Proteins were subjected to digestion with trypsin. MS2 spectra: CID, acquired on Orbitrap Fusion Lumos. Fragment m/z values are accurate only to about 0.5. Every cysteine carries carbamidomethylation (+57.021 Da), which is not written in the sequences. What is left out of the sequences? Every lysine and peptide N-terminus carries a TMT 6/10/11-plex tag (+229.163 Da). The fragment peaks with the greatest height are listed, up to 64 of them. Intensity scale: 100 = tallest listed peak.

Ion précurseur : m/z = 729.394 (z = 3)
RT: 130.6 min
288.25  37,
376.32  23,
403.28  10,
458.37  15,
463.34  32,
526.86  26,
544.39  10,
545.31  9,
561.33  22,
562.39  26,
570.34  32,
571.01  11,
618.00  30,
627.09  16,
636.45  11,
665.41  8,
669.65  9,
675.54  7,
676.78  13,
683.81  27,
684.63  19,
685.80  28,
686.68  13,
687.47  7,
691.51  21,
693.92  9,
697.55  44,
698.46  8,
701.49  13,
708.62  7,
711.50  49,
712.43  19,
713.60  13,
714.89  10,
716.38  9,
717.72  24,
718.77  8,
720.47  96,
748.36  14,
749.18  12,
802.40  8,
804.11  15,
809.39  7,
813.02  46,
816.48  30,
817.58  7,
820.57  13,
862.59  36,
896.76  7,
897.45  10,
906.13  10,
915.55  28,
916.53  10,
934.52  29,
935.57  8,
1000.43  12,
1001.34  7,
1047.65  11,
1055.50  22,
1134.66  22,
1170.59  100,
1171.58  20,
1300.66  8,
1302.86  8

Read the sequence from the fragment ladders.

Since the precursor at m/z 729.394 has charge 3+, its neutral mass is 2185.160 Da.

y ladder, starting at 19.018 for water plus a proton, read from the C-terminus:
y1 376.32: +357.30 = K(+229.16)
y2 463.34: +87.02 = S
y3 562.39: +99.05 = V
y4 691.51: +129.12 = E
y5 820.57: +129.06 = E
y6 934.52: +113.95 = N
y7 1047.65: +113.13 = L/I
y8 1134.66: +87.01 = S
Taking the last y ion from MH+ leaves 1051.51 = an unresolved gap

b ladder, starting at 1.007 for a proton, read from the N-terminus:
b ion 687.47: +686.46 = an unresolved gap
b ion 816.48: +129.01 = E
b ion 915.55: +99.07 = V

The complement of y 1134.66 lies 136.96 from b 915.55: H

These singly charged ions give only part of the sequence: {686.46}EVHSLNEEVSK. Leu and Ile weigh the same, so both are written L.

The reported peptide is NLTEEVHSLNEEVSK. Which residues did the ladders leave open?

- [TMT6plex]-NLTE: calculated 686.380, observed 686.46
Total: 2185.163 Da calculated, 2185.160 Da from the precursor.

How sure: 99%
Assigned peaks:
y1	376.32
y2	463.34
b7(2+)	526.86
y3-H2O	544.39
b8-H2O(2+)	561.33
y3	562.39
b8(2+)	570.34
b9-H2O(2+)	618.00
b9(2+)	627.09
y9(2+)	636.45
b10(2+)	683.81
y10(2+)	685.80
b4	687.47
y4	691.51
b11(2+)	748.36
y5-H2O	802.40
b12-H2O(2+)	804.11
b12(2+)	813.02
b5	816.48
b5 13C	817.58
y5	820.57
b13(2+)	862.59
b14(2+)	906.13
b6	915.55
y6	934.52
y6 13C	935.57
y7	1047.65
y8	1134.66